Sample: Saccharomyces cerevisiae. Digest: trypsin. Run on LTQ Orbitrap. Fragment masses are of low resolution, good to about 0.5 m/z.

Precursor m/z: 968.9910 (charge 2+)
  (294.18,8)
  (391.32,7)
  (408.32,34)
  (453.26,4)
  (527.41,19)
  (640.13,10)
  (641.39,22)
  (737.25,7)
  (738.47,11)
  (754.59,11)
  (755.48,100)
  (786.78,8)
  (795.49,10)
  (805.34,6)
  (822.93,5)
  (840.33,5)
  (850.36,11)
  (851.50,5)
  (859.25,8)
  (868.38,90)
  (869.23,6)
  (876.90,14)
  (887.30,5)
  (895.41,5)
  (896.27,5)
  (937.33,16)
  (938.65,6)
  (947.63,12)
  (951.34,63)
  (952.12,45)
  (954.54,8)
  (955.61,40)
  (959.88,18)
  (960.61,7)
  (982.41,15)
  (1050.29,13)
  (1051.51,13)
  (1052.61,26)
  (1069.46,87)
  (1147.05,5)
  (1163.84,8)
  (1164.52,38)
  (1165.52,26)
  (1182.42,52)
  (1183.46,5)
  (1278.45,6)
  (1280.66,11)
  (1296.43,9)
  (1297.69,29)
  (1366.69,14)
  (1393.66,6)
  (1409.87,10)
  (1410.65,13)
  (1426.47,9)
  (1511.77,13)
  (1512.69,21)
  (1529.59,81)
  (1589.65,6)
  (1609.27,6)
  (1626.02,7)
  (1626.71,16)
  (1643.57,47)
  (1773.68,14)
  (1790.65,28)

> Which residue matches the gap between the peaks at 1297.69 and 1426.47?
Taking the difference yields 128.78, in agreement with glutamate (E), residue mass 129.04.

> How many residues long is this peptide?
A total of 16 residues.

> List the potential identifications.
AIYYEDINSINNLNFK(+6.02), probability 0.99

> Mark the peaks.
y4 (527.41), b5 (640.13), y5 (641.39), b6-H2O (737.25), y6 (755.48), y13++ (795.49), a7 (840.33), b7-H2O or y7-H2O (850.36), y7 or b7 (868.38), y14++ (876.90), y8-NH3 (938.65), a8 (954.54), y8 (955.61), precursor-H2O++ (959.88), b8 (982.41), y9-NH3 or b9-NH3 (1052.61), y9 or b9 (1069.46), b10-H2O (1164.52), b10 or y10 (1182.42), b11-H2O (1278.45), y11-NH3 (1280.66), b11 (1296.43), y11 (1297.69), b12-NH3 (1393.66), b12 (1410.65), y12 (1426.47), y13 (1589.65)

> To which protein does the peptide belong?
Nucleoporin NUP133 (NUP133, P36161), residues 172 to 187.

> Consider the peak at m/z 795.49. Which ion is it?
The m/z 795.49 peak is y13++, meaning the last 13 residues (YEDINSINNLNFK), charge 2+.